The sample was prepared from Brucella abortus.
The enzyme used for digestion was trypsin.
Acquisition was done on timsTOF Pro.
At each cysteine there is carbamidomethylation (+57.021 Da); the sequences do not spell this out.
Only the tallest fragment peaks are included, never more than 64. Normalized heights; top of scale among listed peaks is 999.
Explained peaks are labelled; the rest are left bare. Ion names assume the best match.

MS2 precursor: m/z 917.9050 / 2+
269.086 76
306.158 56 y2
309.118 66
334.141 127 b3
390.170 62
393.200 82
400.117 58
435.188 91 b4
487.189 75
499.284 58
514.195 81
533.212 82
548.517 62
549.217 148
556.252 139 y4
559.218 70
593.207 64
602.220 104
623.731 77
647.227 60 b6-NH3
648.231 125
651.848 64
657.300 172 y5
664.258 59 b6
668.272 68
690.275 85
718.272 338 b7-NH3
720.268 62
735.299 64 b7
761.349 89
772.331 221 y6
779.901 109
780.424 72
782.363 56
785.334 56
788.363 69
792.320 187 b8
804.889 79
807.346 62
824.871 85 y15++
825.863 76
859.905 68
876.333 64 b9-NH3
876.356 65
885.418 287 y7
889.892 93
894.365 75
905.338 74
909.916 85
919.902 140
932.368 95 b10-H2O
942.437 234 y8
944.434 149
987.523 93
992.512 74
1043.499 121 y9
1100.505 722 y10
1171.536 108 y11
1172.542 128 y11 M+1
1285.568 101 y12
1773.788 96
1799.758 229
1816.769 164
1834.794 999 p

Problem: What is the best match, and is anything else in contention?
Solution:
1. GEFTDNAGTGIDTYSMR (firm, 99%)